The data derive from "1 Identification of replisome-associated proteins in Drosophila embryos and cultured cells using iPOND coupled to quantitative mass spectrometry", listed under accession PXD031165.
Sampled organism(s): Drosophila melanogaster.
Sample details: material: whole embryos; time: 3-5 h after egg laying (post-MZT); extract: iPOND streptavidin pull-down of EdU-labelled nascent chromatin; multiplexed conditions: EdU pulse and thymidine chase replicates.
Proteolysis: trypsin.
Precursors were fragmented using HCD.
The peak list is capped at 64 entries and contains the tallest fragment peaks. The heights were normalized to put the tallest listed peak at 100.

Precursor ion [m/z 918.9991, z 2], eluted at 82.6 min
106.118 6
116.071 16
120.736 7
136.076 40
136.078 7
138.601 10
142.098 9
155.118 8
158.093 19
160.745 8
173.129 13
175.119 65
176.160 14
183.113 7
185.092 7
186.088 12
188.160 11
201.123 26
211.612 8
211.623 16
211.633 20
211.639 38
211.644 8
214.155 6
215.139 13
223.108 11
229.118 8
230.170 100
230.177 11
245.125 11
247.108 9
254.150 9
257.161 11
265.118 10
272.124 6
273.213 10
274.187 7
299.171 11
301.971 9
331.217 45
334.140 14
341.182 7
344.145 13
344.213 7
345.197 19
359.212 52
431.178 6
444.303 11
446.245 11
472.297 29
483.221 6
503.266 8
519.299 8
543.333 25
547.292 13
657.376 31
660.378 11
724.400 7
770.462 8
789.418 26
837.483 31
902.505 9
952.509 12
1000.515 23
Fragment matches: intact tag = 230.170, y1 = 175.119, b1 = 359.212, a1 = 331.217, imm Y = 136.076, b4 = 657.376, y7 = 837.483, b2 = 472.297, b3 = 543.333, b7 = 1000.515, y1-NH3 = 158.093, int IDD = 344.145, y8 = 952.509, a2 = 444.303, y2-NH3 = 257.161, int LAN = 299.171, b5 = 770.462, y6 = 724.400, y2 = 274.187, int DDLS = 431.178
Top candidate: [TMT6plex]-ELANIDDLSYTVVR (confidence 0.99)
Elemental formula: C78[13C]4H134N19[15N]O27; Calculated mass: 1835.9832 Da; Explained intensity: 52%; Observed mass: 1835.984 Da; Residues whose order the peaks leave open: S9-V12